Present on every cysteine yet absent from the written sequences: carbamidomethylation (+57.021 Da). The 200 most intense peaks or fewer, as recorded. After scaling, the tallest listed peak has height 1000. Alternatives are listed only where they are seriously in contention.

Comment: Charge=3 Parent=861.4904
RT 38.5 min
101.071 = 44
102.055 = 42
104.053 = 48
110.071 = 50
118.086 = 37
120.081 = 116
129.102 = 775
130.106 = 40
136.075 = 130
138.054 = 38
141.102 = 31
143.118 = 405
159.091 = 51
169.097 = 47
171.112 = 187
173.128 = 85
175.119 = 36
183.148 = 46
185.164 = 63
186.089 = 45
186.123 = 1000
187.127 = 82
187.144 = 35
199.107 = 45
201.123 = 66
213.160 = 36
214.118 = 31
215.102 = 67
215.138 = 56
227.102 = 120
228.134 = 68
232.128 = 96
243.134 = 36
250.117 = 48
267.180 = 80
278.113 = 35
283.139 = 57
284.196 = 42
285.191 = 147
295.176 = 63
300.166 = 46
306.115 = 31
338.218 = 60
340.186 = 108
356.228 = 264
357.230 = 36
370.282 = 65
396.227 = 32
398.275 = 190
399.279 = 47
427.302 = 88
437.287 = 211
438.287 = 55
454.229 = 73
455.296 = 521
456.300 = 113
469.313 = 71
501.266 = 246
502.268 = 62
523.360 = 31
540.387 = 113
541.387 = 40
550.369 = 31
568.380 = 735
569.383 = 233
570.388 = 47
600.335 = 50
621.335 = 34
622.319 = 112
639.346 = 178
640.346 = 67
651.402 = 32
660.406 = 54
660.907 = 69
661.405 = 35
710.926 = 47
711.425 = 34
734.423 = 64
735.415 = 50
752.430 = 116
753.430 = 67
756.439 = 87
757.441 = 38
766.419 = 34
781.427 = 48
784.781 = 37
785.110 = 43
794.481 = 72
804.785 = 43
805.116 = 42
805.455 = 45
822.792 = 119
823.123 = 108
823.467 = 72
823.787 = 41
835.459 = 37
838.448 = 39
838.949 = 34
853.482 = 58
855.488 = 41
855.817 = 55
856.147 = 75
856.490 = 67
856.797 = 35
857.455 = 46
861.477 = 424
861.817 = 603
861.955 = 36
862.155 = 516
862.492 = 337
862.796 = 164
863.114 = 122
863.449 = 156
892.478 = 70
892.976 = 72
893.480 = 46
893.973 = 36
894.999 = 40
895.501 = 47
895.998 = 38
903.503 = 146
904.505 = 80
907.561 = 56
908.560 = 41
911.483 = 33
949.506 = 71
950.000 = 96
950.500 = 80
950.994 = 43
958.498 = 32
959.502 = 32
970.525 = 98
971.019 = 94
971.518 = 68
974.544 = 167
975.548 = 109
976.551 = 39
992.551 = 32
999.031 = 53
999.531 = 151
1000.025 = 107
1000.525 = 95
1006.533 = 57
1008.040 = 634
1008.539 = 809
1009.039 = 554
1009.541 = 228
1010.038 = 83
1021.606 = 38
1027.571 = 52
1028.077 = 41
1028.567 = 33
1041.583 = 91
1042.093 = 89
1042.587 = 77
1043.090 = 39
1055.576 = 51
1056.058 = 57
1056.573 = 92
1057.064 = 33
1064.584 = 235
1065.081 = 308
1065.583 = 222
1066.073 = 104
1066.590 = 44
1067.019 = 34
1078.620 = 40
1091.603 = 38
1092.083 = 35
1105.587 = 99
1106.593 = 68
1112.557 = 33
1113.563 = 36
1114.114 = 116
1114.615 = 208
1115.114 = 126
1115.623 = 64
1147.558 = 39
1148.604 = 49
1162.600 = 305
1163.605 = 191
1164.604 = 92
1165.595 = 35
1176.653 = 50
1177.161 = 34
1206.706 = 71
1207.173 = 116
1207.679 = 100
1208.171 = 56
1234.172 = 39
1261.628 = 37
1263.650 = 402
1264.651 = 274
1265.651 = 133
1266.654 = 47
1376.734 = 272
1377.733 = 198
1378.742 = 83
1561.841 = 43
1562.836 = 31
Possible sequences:
1. AVGKVIPELNGKLTGMAFRVPTANV (0.99)
Modified residues: none
Chemical formula: C116H196N32O32S
Calculated mass: 2581.4414 Da
Error: +3.1 ppm
Matched intensity: 66%
From protein: Glyceraldehyde-3-phosphate dehydrogenase (GAPDH, P04406)
Taxon: Homo sapiens
Neutral mass: 2581.449 Da
Order taken from the database: A1-V2, P21-A23
Explained peaks: y1 at 118.09; y2 at 232.13; y5 at 501.27; y6 at 600.34; y7 at 756.44; y8 at 903.50; y9 at 974.54; y10 at 1105.59; y11 at 1162.60; y12 at 1263.65; y13 at 1376.73; y15 at 1561.84; y15++ at 781.43; y16++ at 838.45; y17++ at 895.00; y18++ at 959.50; y19++ at 1008.04; y20++ at 1064.58; y21++ at 1114.11; y23+++ at 804.79; b2 at 171.11; b3 at 228.13; b4 at 356.23; b5 at 455.30; b6 at 568.38; b8 at 794.48; b9 at 907.56; b10 at 1021.61; b11 at 1078.62; b12 at 1206.71; b13++ at 660.41; b14++ at 710.93; b20++ at 1041.58; y2-H2O at 214.12; y2-NH3 at 215.10; y19-H2O++ at 999.03; y19-NH3++ at 999.53; y20-H2O++ at 1055.58; y20-NH3++ at 1056.06; b4-H2O at 338.22; b5-H2O at 437.29; b6-H2O at 550.37; b13-H2O++ at 651.40; a2 at 143.12; a5 at 427.30; a6 at 540.39; p-H2O+++ at 855.49; int(VI-CO) at 185.16; int(AN) at 186.09; int(GK) at 186.12; int(LT-CO) at 187.14; int(PT) at 199.11; int(VI) at 213.16; int(LT) at 215.14; int(PE) at 227.10; int(EL) at 243.13; int(VGK) at 285.19; int(NGK) at 300.17; int(IPE) at 340.19; int(GKVI) at 398.28; int(PELN) at 454.23; int(PELNGK) at 639.35; immonium E at 102.06; immonium M at 104.05; immonium F at 120.08; int(GK) 13C at 187.13; b4 13C at 357.23; int(GKVI) 13C at 399.28; b5-H2O 13C at 438.29; b5 13C at 456.30; y5 13C at 502.27; a6 13C at 541.39; b6 13C at 569.38; b6 13C2 at 570.39; int(PELNGK) 13C at 640.35; b13++ 13C at 660.91; b13++ 13C2 at 661.41; b14++ 13C at 711.43; y7 13C at 757.44; y23+++ 13C at 805.12; y23+++ 13C2 at 805.46; y16++ 13C at 838.95; p-H2O+++ 13C at 855.82; p-H2O+++ 13C2 at 856.15; y17++ 13C at 895.50; y17++ 13C2 at 896.00; y8 13C at 904.51; b9 13C at 908.56; y9 13C at 975.55; y9 13C2 at 976.55; y19-NH3++ 13C at 1000.03; y19-NH3++ 13C2 at 1000.53; y19++ 13C at 1008.54; y19++ 13C2 at 1009.04; y19++ 13C3 at 1009.54; b20++ 13C at 1042.09; b20++ 13C2 at 1042.59; b20++ 13C3 at 1043.09; y20++ 13C at 1065.08; y20++ 13C2 at 1065.58; y10 13C at 1106.59; y21++ 13C at 1114.62; y21++ 13C2 at 1115.11; y21++ 13C3 at 1115.62; y11 13C at 1163.61; y11 13C2 at 1164.60; y12 13C at 1264.65; y12 13C2 at 1265.65; y12 13C3 at 1266.65; y13 13C at 1377.73; y13 13C2 at 1378.74; y15 13C at 1562.84

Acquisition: The sample comes from Homo sapiens. Fragment ions were generated by HCD.